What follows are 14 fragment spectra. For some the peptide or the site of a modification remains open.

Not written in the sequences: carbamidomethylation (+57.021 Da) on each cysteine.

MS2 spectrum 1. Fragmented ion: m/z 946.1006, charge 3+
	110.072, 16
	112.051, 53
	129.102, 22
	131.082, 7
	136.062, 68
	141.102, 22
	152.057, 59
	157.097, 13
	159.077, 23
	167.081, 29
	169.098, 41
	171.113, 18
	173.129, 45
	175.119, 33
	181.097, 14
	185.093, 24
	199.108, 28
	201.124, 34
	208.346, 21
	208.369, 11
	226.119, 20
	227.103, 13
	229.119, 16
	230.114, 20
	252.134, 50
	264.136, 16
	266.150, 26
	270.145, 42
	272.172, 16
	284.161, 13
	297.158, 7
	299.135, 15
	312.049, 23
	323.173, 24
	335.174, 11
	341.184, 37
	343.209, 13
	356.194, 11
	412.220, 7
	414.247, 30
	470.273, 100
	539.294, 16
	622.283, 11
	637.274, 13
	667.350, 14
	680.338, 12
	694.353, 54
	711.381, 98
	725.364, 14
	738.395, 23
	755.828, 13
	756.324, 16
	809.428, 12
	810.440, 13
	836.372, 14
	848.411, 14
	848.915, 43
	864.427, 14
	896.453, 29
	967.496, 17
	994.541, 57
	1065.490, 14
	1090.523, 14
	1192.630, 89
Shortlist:
- AGTGDS(+79.97)KVTT(+79.97)PEPATAPTPSVPAEAPAR - very weak, 30%
- AGTGDSKVT(+79.97)T(+79.97)PEPATAPTPSVPAEAPAR - very weak, 25%
- AGTGDSKVTT(+79.97)PEPAT(+79.97)APTPSVPAEAPAR - very weak, 10%
- AGTGDS(+79.97)KVT(+79.97)TPEPATAPTPSVPAEAPAR - very weak, 10%
Observed mass: 2835.280 Da
Annotated peaks, taking the likeliest candidate:
711.381: y7
1192.630: y12
994.541: y10
694.353: y7-NH3
252.134: PAT-H2O internal
270.145: PAT internal
341.184: PATA internal
175.119: y1
414.247: y4
266.150: PSV-H2O internal
230.114: b3
539.294: y11-H2O^2
284.161: PSV internal
810.440: y8
343.209: y3
356.194: y7^2

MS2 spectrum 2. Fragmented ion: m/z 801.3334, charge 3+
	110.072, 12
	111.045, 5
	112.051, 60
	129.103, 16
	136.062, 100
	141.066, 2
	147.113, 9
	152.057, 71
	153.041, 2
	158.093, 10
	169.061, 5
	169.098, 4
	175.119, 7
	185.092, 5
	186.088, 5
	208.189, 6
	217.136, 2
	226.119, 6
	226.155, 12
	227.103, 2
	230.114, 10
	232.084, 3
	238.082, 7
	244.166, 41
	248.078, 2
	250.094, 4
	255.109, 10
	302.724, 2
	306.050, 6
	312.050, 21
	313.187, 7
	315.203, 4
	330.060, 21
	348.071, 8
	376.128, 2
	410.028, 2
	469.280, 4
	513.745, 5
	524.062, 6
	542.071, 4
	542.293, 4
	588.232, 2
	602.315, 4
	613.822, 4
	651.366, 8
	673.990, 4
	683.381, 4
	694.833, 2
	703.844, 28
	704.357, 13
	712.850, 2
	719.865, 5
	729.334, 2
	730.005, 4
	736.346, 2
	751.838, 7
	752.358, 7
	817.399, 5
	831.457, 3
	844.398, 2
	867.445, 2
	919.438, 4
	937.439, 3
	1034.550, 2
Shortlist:
- TDPDTM(+15.99)HTSSGTEPPT(+79.97)PPNAPR - weak, 45%
- TDPDTM(+15.99)HTSSGT(+79.97)EPPTPPNAPR - very weak, 10%
Observed mass: 2400.978 Da
Annotated peaks, taking the likeliest candidate:
110.072: immonium H
158.093: y1-NH3
651.366: y6
175.119: y1
513.745: y9^2
831.457: y8-H3PO4

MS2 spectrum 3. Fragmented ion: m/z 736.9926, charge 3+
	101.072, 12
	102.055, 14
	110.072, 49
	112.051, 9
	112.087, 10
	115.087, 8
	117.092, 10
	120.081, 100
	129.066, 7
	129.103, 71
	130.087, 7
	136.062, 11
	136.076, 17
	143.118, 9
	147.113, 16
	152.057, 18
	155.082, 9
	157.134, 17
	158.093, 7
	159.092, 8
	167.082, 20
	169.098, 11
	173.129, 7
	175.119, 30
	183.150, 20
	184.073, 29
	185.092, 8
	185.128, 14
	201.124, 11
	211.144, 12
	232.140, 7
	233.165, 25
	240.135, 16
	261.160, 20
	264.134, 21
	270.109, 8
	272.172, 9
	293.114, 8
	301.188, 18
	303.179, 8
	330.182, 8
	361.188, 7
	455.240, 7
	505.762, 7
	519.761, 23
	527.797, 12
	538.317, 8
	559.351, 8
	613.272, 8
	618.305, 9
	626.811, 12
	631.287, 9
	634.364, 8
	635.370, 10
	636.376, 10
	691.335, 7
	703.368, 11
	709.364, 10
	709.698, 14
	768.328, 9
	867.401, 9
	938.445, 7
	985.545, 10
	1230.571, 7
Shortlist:
- HGGRPIGSFEVDEVS(+79.97)SNEGR - weak, 50%
- HGGRPIGSFEVDEVSS(+79.97)NEGR - very weak, 35%
From protein: Glycogen debranching enzyme (NCU00743, Q7SED5)
Observed mass: 2207.956 Da
Annotated peaks, taking the likeliest candidate:
120.081: immonium F
110.072: immonium H
175.119: y1
519.761: b10^2
102.055: immonium E
626.811: b12^2
112.087: immonium R-NH3
631.287: y6-H3PO4
618.305: b12-NH3^2
232.140: y2
361.188: y3
455.240: b9^2
691.335: b13^2
158.093: y1-NH3

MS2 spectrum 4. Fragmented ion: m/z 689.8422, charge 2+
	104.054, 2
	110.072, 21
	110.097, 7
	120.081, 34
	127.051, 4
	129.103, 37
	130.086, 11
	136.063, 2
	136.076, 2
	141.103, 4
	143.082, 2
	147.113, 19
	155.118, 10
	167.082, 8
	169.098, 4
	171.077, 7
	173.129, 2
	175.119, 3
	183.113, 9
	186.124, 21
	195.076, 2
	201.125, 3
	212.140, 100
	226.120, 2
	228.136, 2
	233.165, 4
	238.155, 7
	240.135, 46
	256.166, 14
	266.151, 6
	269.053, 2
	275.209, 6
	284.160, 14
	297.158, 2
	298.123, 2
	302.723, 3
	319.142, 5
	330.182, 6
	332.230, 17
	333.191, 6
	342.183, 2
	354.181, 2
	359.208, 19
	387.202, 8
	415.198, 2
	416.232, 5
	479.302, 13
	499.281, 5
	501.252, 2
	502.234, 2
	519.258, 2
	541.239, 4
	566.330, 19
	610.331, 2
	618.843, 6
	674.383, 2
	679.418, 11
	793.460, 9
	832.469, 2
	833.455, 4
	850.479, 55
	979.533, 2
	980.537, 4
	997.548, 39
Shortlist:
- TS(+79.97)LFGNLSFGKK - moderate, 65%
- T(+79.97)SLFGNLSFGKK - very weak, 30%
From protein: PH domain-containing protein (NCU00935, Q7SFB2)
Observed mass: 1377.670 Da
Annotated peaks, taking the likeliest candidate:
850.479: y8
997.548: y9
129.103: y1-H2O
120.081: immonium F
186.124: GK internal
147.113: y1
566.330: y5
332.230: y3
284.160: b3-H3PO4
479.302: y4
130.086: y1-NH3
679.418: y6
183.113: LS-H2O internal
793.460: y7
171.077: b2-H3PO4
275.209: y2
333.191: FGK internal
499.281: y9^2
319.142: FGN internal
833.455: y8-NH3
201.125: LS internal
832.469: y8-H2O
228.136: NL internal
269.053: b2
173.129: LS-CO internal
979.533: y9-H2O

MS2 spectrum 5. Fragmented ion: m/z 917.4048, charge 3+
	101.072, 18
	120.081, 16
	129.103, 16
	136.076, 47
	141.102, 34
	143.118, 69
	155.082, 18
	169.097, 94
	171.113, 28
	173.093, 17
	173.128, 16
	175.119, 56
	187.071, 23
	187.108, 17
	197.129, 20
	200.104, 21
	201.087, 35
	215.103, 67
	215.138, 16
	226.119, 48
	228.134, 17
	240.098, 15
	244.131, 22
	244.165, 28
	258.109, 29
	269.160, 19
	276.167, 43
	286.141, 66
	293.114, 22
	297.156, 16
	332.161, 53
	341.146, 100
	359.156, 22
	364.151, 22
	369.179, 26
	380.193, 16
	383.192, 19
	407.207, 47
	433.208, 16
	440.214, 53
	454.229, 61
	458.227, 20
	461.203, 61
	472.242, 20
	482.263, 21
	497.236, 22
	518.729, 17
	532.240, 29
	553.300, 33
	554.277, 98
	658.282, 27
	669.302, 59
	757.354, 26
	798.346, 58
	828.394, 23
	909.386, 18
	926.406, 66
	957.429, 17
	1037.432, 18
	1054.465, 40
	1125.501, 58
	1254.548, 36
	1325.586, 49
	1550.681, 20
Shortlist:
- VDAATLPAYEAGS(+79.97)VAEAQQEDFMTR - strong, 95%
Calculated mass: 2749.1942 Da
Cleavages seen: 14 of 24
From protein: Amino acid permease NAAP1 (pmg, Q1K4N1)
Observed mass: 2749.193 Da
Annotated peaks:
554.277: y4
169.097: PA internal
143.118: VA-CO internal
215.103: b2
286.141: b3
926.406: y7
461.203: PAYE internal
669.302: y5
1125.501: y9
798.346: y6
175.119: y1
332.161: PAY internal
440.214: b5-H2O
1325.586: y11
226.119: AAT-H2O internal
136.076: immonium Y
407.207: y3
276.167: y2
1054.465: y8
1254.548: y10
201.087: EA internal
141.102: PA-CO internal
553.300: b6-H2O
532.240: PAYEA internal
258.109: QE internal
171.113: VA internal
187.071: DA internal
244.131: AAT internal
364.151: AYE internal
359.156: DAAT internal
293.114: YE internal
200.104: AQ internal
458.227: b5
1550.681: y14-H3PO4
197.129: TL-H2O internal
1037.432: y8-NH3
155.082: AT-H2O internal
101.072: immonium Q
909.386: y7-NH3
187.108: a2
957.429: y17-H3PO4^2
173.093: AT internal
518.729: y8-H2O^2
215.138: TL internal
120.081: immonium F
240.098: QE-H2O internal

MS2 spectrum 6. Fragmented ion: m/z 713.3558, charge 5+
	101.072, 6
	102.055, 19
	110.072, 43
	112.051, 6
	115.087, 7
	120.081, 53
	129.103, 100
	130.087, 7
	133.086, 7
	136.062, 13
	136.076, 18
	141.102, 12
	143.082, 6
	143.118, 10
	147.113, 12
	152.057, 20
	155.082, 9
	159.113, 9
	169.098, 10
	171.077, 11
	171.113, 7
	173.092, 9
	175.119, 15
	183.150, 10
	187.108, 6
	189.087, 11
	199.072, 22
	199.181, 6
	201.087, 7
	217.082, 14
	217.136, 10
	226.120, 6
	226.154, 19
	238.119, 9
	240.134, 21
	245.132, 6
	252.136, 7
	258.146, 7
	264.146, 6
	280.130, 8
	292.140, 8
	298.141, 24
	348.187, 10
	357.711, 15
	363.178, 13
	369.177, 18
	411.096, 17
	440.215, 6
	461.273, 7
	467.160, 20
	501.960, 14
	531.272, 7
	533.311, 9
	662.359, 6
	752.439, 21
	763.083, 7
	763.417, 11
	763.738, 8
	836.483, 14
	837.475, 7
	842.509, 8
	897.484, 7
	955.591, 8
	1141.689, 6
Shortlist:
- ESVAAEKPKS(+79.97)PAPGHASS(+79.97)PAPGHASVIKPGVLGSGK - moderate, 65%
- ESVAAEKPKS(+79.97)PAPGHAS(+79.97)SPAPGHASVIKPGVLGSGK - very weak, 15%
- ESVAAEKPKSPAPGHAS(+79.97)S(+79.97)PAPGHASVIKPGVLGSGK - very weak, 10%
From protein: Uncharacterized protein (NCU05219, V5IP34)
Observed mass: 3561.743 Da
Annotated peaks, taking the likeliest candidate:
129.103: y1-H2O
110.072: immonium H
298.141: b3-H2O
199.072: b2-H2O
752.439: y16^2
240.134: SVA-H2O internal
102.055: a1
369.177: b4-H2O
357.711: y8^2
836.483: y18^2
217.082: b2
501.960: y16^3
363.178: APGH internal
147.113: y1
189.087: a2
348.187: y4
292.140: PGH internal
842.509: y9
955.591: y10
258.146: SVA internal
461.273: y5
130.087: y1-NH3
440.215: b5-H2O
187.108: y2-NH3
1141.689: y12
226.120: APG internal

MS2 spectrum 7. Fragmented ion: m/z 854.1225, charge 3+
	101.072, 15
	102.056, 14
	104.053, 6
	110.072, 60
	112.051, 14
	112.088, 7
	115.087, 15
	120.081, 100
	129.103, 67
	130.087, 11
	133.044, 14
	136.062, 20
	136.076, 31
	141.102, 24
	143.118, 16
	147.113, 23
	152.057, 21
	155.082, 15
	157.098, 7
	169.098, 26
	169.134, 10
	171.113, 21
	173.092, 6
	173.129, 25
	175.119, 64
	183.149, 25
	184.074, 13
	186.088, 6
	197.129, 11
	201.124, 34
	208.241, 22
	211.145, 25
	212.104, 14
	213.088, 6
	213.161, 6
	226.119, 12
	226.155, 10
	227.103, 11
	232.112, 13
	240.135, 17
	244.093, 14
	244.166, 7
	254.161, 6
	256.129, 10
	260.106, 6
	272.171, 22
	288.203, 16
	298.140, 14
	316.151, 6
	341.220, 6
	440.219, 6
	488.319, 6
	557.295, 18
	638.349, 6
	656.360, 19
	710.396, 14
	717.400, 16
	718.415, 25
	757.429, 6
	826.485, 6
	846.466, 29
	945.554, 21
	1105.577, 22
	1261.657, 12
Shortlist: none found
Observed mass: 2559.346 Da

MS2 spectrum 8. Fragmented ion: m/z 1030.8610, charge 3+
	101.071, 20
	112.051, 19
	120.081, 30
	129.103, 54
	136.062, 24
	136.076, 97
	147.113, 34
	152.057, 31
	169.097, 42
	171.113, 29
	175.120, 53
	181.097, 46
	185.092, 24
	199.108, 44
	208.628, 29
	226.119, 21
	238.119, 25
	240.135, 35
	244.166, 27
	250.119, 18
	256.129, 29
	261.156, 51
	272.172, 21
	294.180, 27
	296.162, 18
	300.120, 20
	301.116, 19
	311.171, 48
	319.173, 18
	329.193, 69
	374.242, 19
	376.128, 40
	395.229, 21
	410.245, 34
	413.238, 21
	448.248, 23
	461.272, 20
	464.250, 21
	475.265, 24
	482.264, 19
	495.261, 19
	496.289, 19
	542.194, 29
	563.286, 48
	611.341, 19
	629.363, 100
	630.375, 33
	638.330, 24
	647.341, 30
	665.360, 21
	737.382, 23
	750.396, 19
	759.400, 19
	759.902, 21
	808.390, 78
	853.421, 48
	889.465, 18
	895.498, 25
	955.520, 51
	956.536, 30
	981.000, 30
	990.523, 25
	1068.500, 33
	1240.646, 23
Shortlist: unassigned
Observed mass: 3089.561 Da

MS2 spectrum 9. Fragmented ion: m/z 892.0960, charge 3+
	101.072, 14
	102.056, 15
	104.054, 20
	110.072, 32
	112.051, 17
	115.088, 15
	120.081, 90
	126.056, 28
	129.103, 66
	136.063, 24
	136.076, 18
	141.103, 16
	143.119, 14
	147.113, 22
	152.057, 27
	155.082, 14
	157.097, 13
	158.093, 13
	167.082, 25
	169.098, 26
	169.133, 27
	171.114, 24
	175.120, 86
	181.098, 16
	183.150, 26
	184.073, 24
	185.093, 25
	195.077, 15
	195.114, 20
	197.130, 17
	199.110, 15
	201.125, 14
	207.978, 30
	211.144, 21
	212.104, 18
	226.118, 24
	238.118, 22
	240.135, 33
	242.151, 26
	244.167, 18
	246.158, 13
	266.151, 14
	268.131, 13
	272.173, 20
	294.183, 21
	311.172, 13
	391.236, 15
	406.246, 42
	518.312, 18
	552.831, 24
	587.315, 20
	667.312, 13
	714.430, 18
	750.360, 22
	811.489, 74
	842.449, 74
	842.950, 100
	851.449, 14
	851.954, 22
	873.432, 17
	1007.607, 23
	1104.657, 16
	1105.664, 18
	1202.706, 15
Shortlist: no confident match
Observed mass: 2673.266 Da

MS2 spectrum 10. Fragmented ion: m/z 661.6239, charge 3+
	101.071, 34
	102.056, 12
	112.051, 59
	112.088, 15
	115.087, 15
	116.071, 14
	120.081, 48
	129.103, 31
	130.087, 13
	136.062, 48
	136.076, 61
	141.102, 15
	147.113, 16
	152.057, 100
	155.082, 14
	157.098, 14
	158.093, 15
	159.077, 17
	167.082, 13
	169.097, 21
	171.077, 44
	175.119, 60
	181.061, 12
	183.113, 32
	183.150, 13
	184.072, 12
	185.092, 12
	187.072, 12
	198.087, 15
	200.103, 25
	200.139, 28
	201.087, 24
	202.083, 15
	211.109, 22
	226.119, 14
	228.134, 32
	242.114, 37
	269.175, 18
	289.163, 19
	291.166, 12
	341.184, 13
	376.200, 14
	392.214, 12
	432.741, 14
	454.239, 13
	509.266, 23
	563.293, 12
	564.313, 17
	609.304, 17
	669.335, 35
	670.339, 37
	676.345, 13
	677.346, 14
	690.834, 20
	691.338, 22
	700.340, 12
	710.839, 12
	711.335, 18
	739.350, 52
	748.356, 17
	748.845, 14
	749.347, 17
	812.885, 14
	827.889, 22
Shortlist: unknown
Observed mass: 1981.850 Da

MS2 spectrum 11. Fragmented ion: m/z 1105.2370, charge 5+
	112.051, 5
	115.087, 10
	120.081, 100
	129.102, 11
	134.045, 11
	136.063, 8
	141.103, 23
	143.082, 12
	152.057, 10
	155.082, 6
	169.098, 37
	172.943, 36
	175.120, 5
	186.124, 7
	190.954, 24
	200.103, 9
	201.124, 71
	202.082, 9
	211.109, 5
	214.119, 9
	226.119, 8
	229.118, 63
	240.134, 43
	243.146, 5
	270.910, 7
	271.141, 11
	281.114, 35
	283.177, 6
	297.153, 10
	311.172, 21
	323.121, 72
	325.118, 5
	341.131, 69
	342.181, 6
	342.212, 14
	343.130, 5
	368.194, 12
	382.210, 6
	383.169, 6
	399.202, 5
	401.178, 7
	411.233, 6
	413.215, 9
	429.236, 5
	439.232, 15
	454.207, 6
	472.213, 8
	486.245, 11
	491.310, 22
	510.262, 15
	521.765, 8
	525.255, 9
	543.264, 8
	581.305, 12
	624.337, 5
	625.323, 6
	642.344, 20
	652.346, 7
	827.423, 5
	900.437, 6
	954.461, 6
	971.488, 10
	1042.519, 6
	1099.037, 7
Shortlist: none found
Observed mass: 5521.149 Da

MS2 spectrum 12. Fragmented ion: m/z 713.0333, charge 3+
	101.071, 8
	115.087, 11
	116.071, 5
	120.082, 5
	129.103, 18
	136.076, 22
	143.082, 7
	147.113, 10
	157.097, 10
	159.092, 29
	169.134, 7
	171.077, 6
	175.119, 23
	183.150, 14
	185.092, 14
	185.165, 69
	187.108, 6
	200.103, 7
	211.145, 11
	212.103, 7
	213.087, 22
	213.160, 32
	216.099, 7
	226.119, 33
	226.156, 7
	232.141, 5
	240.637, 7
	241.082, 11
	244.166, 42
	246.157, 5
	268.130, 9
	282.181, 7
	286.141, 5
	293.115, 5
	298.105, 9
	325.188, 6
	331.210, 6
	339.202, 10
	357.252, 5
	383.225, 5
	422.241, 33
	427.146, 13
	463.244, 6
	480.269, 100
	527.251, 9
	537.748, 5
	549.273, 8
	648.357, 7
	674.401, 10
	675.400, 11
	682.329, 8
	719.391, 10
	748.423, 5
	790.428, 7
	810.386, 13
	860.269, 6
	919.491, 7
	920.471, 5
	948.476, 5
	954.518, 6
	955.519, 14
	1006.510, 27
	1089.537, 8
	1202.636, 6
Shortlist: none found
Observed mass: 2136.078 Da

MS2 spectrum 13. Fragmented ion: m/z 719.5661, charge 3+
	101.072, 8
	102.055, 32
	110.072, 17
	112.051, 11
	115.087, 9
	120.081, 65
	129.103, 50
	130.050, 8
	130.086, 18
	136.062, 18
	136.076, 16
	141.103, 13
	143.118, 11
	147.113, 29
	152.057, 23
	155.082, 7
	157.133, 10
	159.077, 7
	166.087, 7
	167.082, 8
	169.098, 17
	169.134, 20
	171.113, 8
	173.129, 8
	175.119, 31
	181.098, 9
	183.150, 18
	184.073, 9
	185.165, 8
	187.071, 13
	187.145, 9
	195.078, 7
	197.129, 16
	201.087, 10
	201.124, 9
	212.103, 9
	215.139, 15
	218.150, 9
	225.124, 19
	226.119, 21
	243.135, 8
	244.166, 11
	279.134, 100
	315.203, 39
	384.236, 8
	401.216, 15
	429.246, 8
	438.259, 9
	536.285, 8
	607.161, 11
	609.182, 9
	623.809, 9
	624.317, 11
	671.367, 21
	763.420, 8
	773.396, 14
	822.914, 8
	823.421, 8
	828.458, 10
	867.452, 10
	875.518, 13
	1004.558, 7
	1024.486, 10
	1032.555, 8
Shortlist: none found
Observed mass: 2155.676 Da

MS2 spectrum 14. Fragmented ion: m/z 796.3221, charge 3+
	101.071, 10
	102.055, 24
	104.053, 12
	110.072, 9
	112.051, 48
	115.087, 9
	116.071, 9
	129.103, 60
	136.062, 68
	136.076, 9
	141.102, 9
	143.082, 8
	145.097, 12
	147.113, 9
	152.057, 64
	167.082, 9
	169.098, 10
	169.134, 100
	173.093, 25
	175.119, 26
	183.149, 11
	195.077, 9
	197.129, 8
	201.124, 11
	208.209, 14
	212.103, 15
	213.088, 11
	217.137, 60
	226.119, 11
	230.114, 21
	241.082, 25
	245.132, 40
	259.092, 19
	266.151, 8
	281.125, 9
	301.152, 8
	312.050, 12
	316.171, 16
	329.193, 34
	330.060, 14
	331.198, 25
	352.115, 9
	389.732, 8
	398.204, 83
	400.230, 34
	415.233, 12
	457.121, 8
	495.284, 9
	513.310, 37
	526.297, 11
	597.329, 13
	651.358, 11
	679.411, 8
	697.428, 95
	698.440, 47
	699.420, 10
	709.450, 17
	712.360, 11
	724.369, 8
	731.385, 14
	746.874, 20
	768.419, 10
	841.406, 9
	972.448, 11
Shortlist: unassigned
Observed mass: 2385.944 Da

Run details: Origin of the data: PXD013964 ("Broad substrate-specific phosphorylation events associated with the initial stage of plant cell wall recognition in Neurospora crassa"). Organism(s): Neurospora crassa. enzyme=trypsin. These spectra were measured on Q Exactive.